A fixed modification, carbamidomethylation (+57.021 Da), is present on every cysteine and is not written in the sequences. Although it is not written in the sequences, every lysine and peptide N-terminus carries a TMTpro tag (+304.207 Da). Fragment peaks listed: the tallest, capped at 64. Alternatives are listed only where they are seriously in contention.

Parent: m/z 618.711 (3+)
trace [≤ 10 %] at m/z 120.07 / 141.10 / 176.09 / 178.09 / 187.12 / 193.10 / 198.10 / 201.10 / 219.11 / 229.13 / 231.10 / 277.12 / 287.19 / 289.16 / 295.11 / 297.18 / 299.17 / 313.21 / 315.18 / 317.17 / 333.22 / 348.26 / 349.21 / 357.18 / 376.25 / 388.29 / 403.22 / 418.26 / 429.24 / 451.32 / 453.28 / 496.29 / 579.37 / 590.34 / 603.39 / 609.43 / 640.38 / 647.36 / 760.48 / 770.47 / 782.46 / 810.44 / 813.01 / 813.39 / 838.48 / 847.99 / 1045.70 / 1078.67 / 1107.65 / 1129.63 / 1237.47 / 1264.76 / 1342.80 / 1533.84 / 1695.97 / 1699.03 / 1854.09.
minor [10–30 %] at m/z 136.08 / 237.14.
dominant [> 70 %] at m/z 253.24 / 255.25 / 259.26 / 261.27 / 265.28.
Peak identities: 1264.76 y8 | 376.25 b1 | 590.34 b3 | 647.36 b4 | 810.44 b5 | 496.29 y4-NH3 | 348.26 a1 | 1854.09 parent | 136.08 imm. Y
Peptide candidates: {"AVDGYVKPQIR": "probable"}
Mods: only the fixed ones
Chemical formula: C72[13C]14H142N18[15N]4O22
Backbone bonds with an ion: 4 of 10
Source protein: Signal transducer and activator of transcription (LOC100755571, G3HLW8)

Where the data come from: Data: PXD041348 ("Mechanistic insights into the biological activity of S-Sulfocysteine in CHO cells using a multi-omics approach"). The sample originates from Cricetulus griseus. The digest was prepared with trypsin. Note that the instrument was timsTOF Pro.